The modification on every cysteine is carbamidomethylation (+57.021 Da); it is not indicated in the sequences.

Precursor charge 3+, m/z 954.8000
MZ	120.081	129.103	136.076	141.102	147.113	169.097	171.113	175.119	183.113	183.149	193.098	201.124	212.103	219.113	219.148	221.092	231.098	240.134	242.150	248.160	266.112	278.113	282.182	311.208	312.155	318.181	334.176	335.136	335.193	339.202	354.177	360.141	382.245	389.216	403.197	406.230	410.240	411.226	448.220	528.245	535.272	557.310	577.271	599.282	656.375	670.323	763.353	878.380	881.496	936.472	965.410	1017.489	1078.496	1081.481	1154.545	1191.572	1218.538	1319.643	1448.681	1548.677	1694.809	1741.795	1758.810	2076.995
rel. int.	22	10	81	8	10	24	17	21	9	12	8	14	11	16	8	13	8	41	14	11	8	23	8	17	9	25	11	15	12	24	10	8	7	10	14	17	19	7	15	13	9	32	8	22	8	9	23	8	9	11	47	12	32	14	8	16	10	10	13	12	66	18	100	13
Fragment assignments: 147.113 y1 +K; 248.160 y2 +T; 335.193 y3 +S; 406.230 y4 +A; 535.272 y5 +E; 1081.481 y10; 1218.538 y11 +H; 1548.677 y14 +SGW; 1758.810 y16 +PI; 171.113 b2 +IG; 334.176 b3 +Y; 448.220 b4 +N; 129.103 y1-H2O; 1017.489 y10-CH4SO; 1154.545 y11-CH4SO; 1694.809 y16-CH4SO; 1741.795 y16-NH3; 528.245 b5-NH3; 599.282 b6-NH3; 670.323 b7-NH3; 240.134 internal-PAA; 242.150 internal-AAV; 318.181 internal-VAF; 335.136 internal-GYN; 339.202 internal-PAAV; 354.177 internal-NPAA; 389.216 internal-AVAF; 410.240 internal-PAAVA; 557.310 internal-PAAVAF; 120.081 imm. F; 136.076 imm. Y
Hits:
#1 IGYNPAAVAFVPISGWHGDNM(+15.99)LEASTK picked at isotope +1 0.85
#2 other 0.15
Calculated mass: 2860.3854 Da | Measured neutral mass: 2861.378 Da (M+1 peak) | Residues whose order the peaks leave open: I1-G2, P5-V11, P12-I13, S14-W16, G18-L22

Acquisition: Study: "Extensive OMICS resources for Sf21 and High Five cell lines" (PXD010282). Organisms in this study: Spodoptera frugiperda and Trichoplusia ni. Experimental condition: strain: Sf21; material: cells; extract: tryptic peptides, high pH reversed-phase prefractionated; method: MaxQuant Andromeda peak list, HCD FTMS. Digestion enzyme: trypsin. Charge deconvolution was applied to those fragments whose charge was readable.